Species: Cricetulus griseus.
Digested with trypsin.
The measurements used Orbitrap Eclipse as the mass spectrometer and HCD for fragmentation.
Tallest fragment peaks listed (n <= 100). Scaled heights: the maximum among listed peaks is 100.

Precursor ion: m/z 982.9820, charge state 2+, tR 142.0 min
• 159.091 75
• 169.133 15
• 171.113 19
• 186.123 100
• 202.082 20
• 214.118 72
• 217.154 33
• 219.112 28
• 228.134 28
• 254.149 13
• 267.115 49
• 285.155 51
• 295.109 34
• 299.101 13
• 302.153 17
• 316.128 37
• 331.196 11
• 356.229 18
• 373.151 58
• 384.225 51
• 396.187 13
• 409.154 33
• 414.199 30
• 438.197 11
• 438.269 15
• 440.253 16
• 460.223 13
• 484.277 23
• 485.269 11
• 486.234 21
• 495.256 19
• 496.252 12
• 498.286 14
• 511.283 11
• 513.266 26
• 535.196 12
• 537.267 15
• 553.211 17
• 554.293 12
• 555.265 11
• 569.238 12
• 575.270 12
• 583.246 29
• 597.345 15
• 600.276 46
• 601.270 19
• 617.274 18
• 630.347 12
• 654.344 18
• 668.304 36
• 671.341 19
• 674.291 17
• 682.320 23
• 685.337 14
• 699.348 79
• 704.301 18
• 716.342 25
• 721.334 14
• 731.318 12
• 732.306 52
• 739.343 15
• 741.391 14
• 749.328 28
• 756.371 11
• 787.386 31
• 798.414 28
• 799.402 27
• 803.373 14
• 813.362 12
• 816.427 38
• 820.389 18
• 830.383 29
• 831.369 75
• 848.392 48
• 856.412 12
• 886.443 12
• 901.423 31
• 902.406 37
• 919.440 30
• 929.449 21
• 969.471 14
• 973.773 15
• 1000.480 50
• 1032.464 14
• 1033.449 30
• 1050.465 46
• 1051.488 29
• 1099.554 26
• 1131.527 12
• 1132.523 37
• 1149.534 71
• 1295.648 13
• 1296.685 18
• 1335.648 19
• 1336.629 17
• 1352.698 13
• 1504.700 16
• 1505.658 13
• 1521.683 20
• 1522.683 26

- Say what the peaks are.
  b(8)-NH3+ at 831.37, imm W at 159.09, b(11)+ at 1149.53, int(WEG) at 373.15, b(7)-NH3+ at 732.31, int(GLNV) at 384.23, int(GLN) at 285.16, a(2)+ at 267.12, b(8)+ at 848.39, b(10)+ at 1050.47, y(7)+ at 816.43, b(9)-NH3+ at 902.41, b(11)-NH3+ at 1132.52, b(2)+ at 295.11, b(3)+ at 409.15, y(2)+ at 217.15, b(9)-H2O+ at 901.42, int(EGLN) at 414.20, b(9)+ at 919.44, b(10)-NH3+ at 1033.45, b(8)-H2O+ at 830.38, b(7)+ at 749.33, y(7)-H2O+ at 798.41, y(7)-NH3+ at 799.40, b(14)+ isotope at 1522.68, y(10)-H2O+ at 1099.55, y(5)-NH3+ at 484.28, int(WEGL) at 486.23, b(14)+ at 1521.68, b(12)+ at 1335.65, b(5)+ at 553.21, int(VAM) at 302.15, int(PVVAMV) at 597.35, b(10)-H2O+ at 1032.46, a(7)+ at 721.33, int(GPV) at 254.15, b(7)-H2O+ at 731.32, y(6)+ at 630.35, b(5)-H2O+ at 535.20, b(11)-H2O+ at 1131.53, y(3)+ at 331.20

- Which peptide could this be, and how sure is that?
  1) YMNSGPVVAMVWEGLNVV: very strong